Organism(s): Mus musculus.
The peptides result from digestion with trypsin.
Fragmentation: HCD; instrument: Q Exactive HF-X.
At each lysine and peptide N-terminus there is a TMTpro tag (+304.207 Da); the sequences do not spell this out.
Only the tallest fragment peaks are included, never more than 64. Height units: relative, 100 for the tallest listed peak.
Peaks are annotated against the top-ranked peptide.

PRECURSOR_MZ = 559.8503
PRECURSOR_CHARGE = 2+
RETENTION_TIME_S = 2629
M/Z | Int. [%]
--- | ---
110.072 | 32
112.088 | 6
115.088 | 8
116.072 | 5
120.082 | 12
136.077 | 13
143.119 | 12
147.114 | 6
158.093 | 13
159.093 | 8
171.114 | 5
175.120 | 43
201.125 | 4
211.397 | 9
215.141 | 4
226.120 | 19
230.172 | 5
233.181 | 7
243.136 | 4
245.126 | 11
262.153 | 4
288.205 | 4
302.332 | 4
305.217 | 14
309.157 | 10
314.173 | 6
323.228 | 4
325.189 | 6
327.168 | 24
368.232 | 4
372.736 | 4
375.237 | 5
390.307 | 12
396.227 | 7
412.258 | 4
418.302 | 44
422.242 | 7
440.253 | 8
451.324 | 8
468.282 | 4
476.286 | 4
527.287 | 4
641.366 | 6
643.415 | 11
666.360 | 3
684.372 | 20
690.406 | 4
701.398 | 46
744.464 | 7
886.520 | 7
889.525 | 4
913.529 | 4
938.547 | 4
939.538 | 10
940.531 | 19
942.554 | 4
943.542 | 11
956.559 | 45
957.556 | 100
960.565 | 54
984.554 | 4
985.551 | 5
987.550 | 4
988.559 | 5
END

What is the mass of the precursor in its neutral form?
A neutral mass of 1117.686 Da follows from (m/z − 1.00728) × 2.

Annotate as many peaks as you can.
- immonium R-NH3, 112.088
- y1-NH3+, 158.093
- y1+, 175.120
- y2-NH3+, 245.126
- y2+, 262.153
- whole tag, 305.217
- internal PQT-H2O, 309.157
- internal PQT, 327.168
- y3+, 375.237
- a1+, 390.307
- b1+, 418.302
- internal PQTL, 440.253
- y4+, 476.286
- internal PQTLS, 527.287
- b3+, 643.415
- y6-NH3+, 684.372
- y6+, 701.398
- b4+, 744.464

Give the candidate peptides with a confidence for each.
LPQTLSR [0.98]

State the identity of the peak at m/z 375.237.
Ion: y3+. m/z: 375.237. Corresponds to the last 3 residues (LSR), charge 1+.

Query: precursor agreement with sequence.
The theoretical value, m/z 559.8463, yields a relative error of +7.2 ppm.

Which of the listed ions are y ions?
y1, y2, y3, y4 and y6.

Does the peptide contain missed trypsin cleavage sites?
Missed cleavages: none.